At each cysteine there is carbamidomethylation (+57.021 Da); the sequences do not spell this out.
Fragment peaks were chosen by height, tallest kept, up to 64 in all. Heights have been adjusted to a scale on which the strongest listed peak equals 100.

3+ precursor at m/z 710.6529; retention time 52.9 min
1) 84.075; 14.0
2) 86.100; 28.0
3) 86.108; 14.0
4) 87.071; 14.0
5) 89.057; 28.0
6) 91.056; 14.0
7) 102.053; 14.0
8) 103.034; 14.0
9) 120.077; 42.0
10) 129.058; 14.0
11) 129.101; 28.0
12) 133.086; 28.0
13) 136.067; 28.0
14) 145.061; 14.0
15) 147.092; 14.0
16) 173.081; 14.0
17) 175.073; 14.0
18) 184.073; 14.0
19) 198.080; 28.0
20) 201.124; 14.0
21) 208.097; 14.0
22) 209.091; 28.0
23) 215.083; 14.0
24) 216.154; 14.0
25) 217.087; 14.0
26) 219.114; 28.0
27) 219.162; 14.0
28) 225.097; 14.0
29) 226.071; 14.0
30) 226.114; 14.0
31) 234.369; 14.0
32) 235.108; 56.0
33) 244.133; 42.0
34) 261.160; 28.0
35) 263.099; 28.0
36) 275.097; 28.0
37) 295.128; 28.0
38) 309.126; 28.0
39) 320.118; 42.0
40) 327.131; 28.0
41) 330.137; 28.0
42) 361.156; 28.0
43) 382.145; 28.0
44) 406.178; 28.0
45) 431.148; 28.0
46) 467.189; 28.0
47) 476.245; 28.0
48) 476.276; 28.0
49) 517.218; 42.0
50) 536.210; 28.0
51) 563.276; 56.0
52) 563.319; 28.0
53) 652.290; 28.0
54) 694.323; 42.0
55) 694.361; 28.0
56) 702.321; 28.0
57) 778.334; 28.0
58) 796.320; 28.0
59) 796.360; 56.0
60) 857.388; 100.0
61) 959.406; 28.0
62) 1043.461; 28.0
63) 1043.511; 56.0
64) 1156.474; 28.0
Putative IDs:
* DFGFSNQYQSVYMSSQNK (confident, 99%)
Molecular formula: C93H132N24O32S | Calculated mass: 2128.9160 Da | Observed mass: 2128.937 Da
Matched peaks:
1) 84.075; 14.0 "?"
2) 86.100; 28.0 "?"
3) 86.108; 14.0 "?"
4) 87.071; 14.0 "?"
5) 89.057; 28.0 "?"
6) 91.056; 14.0 "?"
7) 102.053; 14.0 "?"
8) 103.034; 14.0 "?"
9) 120.077; 42.0 "?"
10) 129.058; 14.0 "?"
11) 129.101; 28.0 "y1-H2O"
12) 133.086; 28.0 "?"
13) 136.067; 28.0 "?"
14) 145.061; 14.0 "?"
15) 147.092; 14.0 "?"
16) 173.081; 14.0 "?"
17) 175.073; 14.0 "?"
18) 184.073; 14.0 "?"
19) 198.080; 28.0 "?"
20) 201.124; 14.0 "?"
21) 208.097; 14.0 "?"
22) 209.091; 28.0 "?"
23) 215.083; 14.0 "?"
24) 216.154; 14.0 "?"
25) 217.087; 14.0 "?"
26) 219.114; 28.0 "?"
27) 219.162; 14.0 "?"
28) 225.097; 14.0 "?"
29) 226.071; 14.0 "?"
30) 226.114; 14.0 "?"
31) 234.369; 14.0 "?"
32) 235.108; 56.0 "a2"
33) 244.133; 42.0 "y2-NH3"
34) 261.160; 28.0 "y2"
35) 263.099; 28.0 "b2"
36) 275.097; 28.0 "?"
37) 295.128; 28.0 "?"
38) 309.126; 28.0 "?"
39) 320.118; 42.0 "b3"
40) 327.131; 28.0 "?"
41) 330.137; 28.0 "int SNQ"
42) 361.156; 28.0 "?"
43) 382.145; 28.0 "?"
44) 406.178; 28.0 "?"
45) 431.148; 28.0 "?"
46) 467.189; 28.0 "b4"
47) 476.245; 28.0 "y4"
48) 476.276; 28.0 "?"
49) 517.218; 42.0 "?"
50) 536.210; 28.0 "b5-H2O"
51) 563.276; 56.0 "y5"
52) 563.319; 28.0 "?"
53) 652.290; 28.0 "?"
54) 694.323; 42.0 "y6"
55) 694.361; 28.0 "?"
56) 702.321; 28.0 "?"
57) 778.334; 28.0 "?"
58) 796.320; 28.0 "b7"
59) 796.360; 56.0 "?"
60) 857.388; 100.0 "y7"
61) 959.406; 28.0 "b8"
62) 1043.461; 28.0 "?"
63) 1043.511; 56.0 "?"
64) 1156.474; 28.0 "b10-H2O"

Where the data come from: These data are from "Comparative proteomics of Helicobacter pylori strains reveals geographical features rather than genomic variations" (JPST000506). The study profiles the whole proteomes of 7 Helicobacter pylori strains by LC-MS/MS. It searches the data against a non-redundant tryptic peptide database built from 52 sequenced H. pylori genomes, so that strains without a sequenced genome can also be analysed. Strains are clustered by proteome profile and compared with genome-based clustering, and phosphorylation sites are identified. Sample conditions: organism: Helicobacter pylori. The peptides come from proteins digested with trypsin.